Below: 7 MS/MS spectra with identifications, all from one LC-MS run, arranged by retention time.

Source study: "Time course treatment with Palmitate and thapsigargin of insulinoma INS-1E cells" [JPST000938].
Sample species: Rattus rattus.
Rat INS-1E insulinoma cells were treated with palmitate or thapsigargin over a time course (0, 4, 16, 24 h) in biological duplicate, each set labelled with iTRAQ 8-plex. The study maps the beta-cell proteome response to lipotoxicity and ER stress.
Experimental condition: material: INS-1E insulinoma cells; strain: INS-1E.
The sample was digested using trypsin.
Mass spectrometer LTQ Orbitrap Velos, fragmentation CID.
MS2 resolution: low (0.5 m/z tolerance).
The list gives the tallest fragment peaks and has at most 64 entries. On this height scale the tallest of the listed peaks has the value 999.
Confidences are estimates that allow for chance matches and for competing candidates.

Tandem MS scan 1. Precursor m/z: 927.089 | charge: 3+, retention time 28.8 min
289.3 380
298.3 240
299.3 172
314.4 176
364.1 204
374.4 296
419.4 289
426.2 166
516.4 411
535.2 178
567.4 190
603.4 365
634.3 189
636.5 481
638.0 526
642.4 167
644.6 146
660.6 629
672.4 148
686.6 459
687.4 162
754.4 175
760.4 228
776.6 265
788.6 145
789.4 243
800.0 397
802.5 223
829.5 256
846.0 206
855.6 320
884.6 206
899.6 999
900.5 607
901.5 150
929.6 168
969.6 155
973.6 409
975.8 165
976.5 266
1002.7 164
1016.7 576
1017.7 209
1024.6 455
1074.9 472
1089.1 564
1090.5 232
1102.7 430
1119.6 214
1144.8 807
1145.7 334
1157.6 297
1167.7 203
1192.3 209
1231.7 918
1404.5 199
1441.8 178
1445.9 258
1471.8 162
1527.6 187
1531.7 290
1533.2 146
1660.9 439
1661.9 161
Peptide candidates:
1) [+304.2054]-NGPLNESQEEEEDSEQGSNLNR (high)
PTMs: an iTRAQ 8-plex tag on the N-terminus
Elemental formula: C103[13C]7H175N34[15N]O49
Backbone bonds with an ion: 12 of 21
Ions assigned:
y2	289.3
b1	419.4
y4	516.4
y5	603.4
y6-H2O	642.4
y6	660.6
b4	686.6
b4 13C	687.4
y7	788.6
b6	929.6
b7	1016.7
b7 13C	1017.7
b17²⁺	1089.1
y10	1119.6
b8	1144.8
b8 13C	1145.7
b11	1531.7
b12	1660.9
b12 13C	1661.9

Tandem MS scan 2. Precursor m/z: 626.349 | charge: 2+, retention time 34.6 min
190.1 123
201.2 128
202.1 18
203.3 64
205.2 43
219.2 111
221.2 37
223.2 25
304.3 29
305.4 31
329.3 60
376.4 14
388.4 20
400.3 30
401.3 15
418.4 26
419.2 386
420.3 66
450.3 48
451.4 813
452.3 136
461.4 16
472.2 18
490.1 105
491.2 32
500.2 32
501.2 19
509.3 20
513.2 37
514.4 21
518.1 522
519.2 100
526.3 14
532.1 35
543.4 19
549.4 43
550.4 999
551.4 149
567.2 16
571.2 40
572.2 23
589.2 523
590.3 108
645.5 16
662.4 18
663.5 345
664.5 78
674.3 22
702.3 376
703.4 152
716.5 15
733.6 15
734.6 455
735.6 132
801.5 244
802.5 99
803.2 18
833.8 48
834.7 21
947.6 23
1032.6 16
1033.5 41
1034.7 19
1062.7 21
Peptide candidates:
1) [+42.0106]-M[+15.9949]NDVAIVK[+304.2054] (high)
PTMs: acetylation on the N-terminus, oxidation on M1 and an iTRAQ 8-plex tag on K8
Elemental formula: C47[13C]7H94N13[15N]O17S
Backbone bonds with an ion: 6 of 7
Ions assigned:
b1	190.1
b3	419.2
b3 13C	420.3
y1	451.4
y1 13C	452.3
a4	490.1
b4-H2O	500.2
b4	518.1
b4 13C	519.2
y7²⁺	532.1
y2	550.4
y2 13C	551.4
b5-H2O	571.2
b5	589.2
b5 13C	590.3
y3	663.5
y3 13C	664.5
a6	674.3
b6	702.3
b6 13C	703.4
y4	734.6
y4 13C	735.6
b7	801.5
b7 13C	802.5
y7	1062.7

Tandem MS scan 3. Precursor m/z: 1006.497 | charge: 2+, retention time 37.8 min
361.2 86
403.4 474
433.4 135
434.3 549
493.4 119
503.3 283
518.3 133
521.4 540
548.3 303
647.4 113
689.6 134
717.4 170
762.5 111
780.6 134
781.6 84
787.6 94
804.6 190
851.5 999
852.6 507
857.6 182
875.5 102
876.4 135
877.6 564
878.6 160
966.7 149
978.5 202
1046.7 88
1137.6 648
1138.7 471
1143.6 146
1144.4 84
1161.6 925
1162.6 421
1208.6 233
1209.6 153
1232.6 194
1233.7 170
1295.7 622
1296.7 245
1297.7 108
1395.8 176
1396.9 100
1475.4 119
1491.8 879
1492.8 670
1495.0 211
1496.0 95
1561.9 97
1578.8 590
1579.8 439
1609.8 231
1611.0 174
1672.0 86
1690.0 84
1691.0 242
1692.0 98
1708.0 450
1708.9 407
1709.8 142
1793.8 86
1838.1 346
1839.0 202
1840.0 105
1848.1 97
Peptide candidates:
1) [+304.2054]-ESPVSAGNDAYVDLDR (high)
PTMs: an iTRAQ 8-plex tag on the N-terminus
Elemental formula: C78[13C]7H134N23[15N]O32
Backbone bonds with an ion: 12 of 15
Ions assigned:
y3	403.4
b1	434.3
a2	493.4
b2-H2O	503.3
y4	518.3
b2	521.4
b4	717.4
y6-H2O	762.5
b5	804.6
y7	851.5
y7 13C	852.6
b6-H2O	857.6
b6	875.5
y8	966.7
b8	1046.7
y10	1137.6
y10 13C	1138.7
b9-H2O	1143.6
b9-H2O 13C	1144.4
b9	1161.6
b9 13C	1162.6
y11	1208.6
y11 13C	1209.6
b10	1232.6
b10 13C	1233.7
y12	1295.7
y12 13C	1296.7
b11	1395.8
b11 13C	1396.9
y14	1491.8
y14 13C	1492.8
y15	1578.8
y15 13C	1579.8
b13	1609.8
b13 13C	1611.0
b15	1838.1
b15 13C	1839.0

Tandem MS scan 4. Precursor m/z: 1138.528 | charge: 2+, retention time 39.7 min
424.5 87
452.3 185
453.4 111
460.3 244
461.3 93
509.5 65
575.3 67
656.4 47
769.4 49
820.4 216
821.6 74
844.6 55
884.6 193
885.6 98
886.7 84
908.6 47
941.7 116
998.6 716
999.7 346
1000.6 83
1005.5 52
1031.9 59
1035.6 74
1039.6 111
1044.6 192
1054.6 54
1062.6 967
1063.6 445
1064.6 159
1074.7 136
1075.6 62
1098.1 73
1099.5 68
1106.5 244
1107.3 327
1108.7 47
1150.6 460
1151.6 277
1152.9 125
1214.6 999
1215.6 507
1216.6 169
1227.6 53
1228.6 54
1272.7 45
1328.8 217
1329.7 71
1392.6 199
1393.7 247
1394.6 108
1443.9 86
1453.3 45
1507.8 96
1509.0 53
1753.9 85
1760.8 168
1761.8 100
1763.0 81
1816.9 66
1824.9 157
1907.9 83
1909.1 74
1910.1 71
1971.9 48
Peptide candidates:
1) [+304.2054]-FGM[+15.9949]LDTNDGPGM[+15.9949]EDTALR (high)
PTMs: an iTRAQ 8-plex tag on the N-terminus, oxidation on M3 and oxidation on M12
Elemental formula: C87[13C]7H150N25[15N]O35S2
Backbone bonds with an ion: 11 of 17
Ions assigned:
a1	424.5
b1	452.3
y4	460.3
y4 13C	461.3
b2	509.5
y5	575.3
b3	656.4
b4	769.4
b5 or y16²⁺	884.6
y8	908.6
y9	1005.5
y10	1062.6
y10 13C	1063.6
b7	1099.5
b8	1214.6
b8 13C	1215.6
y13	1392.6
y14	1507.8
b14	1816.9
y17	1824.9
b16-NH3	1971.9

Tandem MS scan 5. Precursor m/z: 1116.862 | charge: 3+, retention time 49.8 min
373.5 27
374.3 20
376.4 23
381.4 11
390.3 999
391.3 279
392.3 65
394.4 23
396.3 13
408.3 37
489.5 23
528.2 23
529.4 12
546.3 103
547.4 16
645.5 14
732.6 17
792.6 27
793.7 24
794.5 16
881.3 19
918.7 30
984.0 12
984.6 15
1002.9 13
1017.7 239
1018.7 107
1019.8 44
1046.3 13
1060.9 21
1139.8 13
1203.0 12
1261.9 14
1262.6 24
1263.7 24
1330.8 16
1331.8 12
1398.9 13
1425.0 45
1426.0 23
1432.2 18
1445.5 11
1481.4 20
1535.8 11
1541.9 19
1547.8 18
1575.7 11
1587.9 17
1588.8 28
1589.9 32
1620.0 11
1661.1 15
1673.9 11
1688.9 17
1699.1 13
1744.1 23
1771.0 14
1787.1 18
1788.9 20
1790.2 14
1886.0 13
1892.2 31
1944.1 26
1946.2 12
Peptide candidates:
1) [+304.2054]-AVAGEADVPFYYASGSEFDEM[+15.9949]FVGVGASR (fairly high)
PTMs: an iTRAQ 8-plex tag on the N-terminus and oxidation on M21
Elemental formula: C143[13C]7H218N35[15N]O49S
Backbone bonds with an ion: 7 of 28
Ions assigned:
y4-NH3	373.5
b1	376.4
y4	390.3
y4 13C	391.3
y5	489.5
y6 or b3	546.3
y8	792.6
b7	918.7
b8	1017.7
b8 13C	1018.7
b11	1425.0
b11 13C	1426.0

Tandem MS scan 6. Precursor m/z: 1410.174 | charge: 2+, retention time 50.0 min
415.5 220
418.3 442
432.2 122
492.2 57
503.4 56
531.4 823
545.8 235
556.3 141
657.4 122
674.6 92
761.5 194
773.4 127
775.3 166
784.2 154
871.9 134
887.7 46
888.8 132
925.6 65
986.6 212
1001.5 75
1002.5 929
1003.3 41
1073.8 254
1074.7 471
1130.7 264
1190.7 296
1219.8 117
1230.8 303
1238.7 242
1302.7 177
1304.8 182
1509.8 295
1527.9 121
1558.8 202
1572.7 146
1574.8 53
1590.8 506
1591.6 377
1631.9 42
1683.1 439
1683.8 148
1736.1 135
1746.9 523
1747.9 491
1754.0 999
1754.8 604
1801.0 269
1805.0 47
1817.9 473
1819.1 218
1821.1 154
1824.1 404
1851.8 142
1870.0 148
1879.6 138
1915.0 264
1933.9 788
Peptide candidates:
1) [+304.2054]-ILNEIDAGVC[+57.0215]EEM[+15.9949]TYSEIEQR (high)
PTMs: an iTRAQ 8-plex tag on the N-terminus, carbamidomethylation on C10 and oxidation on M13
Elemental formula: C111[13C]7H191N30[15N]O44S2
Backbone bonds with an ion: 10 of 20
Ions assigned:
b1	418.3
y3	432.2
a2	503.4
b2	531.4
y5-NH3	657.4
y5	674.6
y6	761.5
b5	887.7
b6	1002.5
b6 13C	1003.3
b7	1073.8
b8	1130.7
y12-H2O	1572.7
y12	1590.8
y12 13C	1591.6
y14	1746.9
y14 13C	1747.9
y15	1817.9
y15 13C	1819.1
y16-H2O	1915.0

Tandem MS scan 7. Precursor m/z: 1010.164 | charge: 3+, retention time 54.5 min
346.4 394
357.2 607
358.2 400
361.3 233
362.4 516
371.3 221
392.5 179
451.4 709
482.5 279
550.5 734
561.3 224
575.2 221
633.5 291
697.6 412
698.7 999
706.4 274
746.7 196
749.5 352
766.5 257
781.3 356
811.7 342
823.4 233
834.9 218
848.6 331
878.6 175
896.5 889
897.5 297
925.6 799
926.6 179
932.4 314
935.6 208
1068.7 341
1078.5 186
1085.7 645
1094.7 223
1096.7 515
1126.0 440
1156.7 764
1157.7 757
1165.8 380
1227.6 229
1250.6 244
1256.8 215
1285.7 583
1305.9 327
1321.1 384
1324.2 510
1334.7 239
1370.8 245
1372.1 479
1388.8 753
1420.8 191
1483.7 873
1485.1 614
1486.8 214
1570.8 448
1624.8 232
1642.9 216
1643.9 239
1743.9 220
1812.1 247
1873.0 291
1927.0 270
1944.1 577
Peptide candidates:
1) [+304.2054]-SIEDFLSC[+57.0215]LDSATEAC[+57.0215]DIM[+15.9949]VK[+304.2054] (high)
PTMs: an iTRAQ 8-plex tag on the N-terminus, carbamidomethylation on C8, carbamidomethylation on C16, oxidation on M19 and an iTRAQ 8-plex tag on K21
Elemental formula: C114[13C]14H210N30[15N]2O45S3
Backbone bonds with an ion: 13 of 20
Ions assigned:
b1	392.5
y1	451.4
y2	550.5
y3	697.6
b4	749.5
b5	896.5
b5 13C	897.5
y5	925.6
y5 13C	926.6
y6	1085.7
b7	1096.7
y7	1156.7
b8	1256.8
y8	1285.7
b12-H2O	1624.8
b12	1642.9
b12 13C	1643.9
b13	1743.9
b14	1873.0
b15	1944.1